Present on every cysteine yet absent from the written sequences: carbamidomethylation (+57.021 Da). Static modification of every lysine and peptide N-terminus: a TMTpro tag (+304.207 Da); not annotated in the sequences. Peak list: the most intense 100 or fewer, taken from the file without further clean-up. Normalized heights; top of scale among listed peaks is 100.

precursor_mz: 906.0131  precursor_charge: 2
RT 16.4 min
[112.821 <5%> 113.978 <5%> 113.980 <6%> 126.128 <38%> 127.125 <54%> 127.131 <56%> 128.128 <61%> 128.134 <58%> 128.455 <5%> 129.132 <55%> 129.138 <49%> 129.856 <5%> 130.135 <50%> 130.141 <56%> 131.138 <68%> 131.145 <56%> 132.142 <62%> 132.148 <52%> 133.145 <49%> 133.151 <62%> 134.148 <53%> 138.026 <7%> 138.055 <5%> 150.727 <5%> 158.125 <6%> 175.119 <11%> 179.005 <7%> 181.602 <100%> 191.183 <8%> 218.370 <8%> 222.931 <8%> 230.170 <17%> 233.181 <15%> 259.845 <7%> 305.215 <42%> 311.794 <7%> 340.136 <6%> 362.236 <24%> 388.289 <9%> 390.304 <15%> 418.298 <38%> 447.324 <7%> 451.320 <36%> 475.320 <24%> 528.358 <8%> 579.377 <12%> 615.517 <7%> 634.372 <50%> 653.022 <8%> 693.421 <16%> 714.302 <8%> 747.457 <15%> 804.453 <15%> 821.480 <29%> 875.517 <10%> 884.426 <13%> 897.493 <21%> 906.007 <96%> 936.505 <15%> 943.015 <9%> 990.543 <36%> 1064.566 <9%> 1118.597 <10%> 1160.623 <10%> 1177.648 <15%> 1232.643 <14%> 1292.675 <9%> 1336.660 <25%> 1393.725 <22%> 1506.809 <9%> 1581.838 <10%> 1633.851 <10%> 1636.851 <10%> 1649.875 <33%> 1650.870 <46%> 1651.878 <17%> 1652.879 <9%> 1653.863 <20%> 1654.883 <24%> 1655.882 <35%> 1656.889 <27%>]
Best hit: ITDLQDQNQK
Match confidence: almost certain, 99%
Modified residues: only the fixed ones | Molecular formula: C65[13C]14H133N17[15N]4O26 | Mass error: +1.9 ppm | Matched intensity: 69% | Source protein: Kinesin-1 heavy chain (Kif5b, Q61768) | Taxon: Mus musculus | Observed mass: 1810.012 Da
Fragment matches:
126.128 reporter ion
127.125 reporter ion
127.131 reporter ion
128.128 reporter ion
128.134 reporter ion
129.132 reporter ion
129.138 reporter ion
130.135 reporter ion
130.141 reporter ion
131.138 reporter ion
131.145 reporter ion
132.142 reporter ion
132.148 reporter ion
133.145 reporter ion
133.151 reporter ion
134.148 reporter ion
305.215 tag ion
390.304 a_1
418.298 b_1
451.320 y_1
579.377 y_2
634.372 b_3
693.421 y_3
747.457 b_4
804.453 y_4-17
821.480 y_4
875.517 b_5
897.493 precursor-17(2+)
906.007 precursor(2+)
936.505 y_5
990.543 b_6
1064.566 y_6
1118.597 b_7
1160.623 y_7-17
1177.648 y_7
1232.643 b_8
1292.675 y_8
1393.725 y_9

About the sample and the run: Source organism: Mus musculus. Experimental condition: multiplex: pooled TMTpro-16plex channels of mixed experimental conditions. enzyme=trypsin. MS2 spectra: HCD, acquired on Orbitrap Eclipse.